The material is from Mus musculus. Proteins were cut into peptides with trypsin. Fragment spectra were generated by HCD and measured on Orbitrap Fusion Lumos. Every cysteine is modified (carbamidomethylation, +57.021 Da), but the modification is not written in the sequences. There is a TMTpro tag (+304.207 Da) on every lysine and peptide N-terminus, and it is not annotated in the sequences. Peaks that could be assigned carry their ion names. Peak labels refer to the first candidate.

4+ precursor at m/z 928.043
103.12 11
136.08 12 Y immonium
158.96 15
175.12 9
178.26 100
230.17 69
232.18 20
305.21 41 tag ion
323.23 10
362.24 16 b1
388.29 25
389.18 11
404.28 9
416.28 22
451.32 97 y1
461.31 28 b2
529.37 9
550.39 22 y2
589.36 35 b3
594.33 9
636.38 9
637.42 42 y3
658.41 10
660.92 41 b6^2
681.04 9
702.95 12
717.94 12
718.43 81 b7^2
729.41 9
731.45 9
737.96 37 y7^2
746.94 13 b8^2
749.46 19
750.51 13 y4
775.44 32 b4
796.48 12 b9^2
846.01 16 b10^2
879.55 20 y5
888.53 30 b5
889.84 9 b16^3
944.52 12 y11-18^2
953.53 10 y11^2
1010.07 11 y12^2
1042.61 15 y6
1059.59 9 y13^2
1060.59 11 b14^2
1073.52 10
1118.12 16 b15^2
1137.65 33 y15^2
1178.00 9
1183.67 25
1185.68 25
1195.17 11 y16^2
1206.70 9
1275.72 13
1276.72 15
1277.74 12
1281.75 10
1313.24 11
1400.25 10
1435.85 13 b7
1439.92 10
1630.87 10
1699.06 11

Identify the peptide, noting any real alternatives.
GVQWIKN[Deamidated]GVVLDSNDKYEISVK
How sure: 99%

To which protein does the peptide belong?
Titin (Ttn, A2ASS6), residues 2743 to 2764.

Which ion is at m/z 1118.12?
The m/z 1118.12 peak is b15^2, meaning the first 15 residues (GVQWIKNGVVLDSND), charge 2+.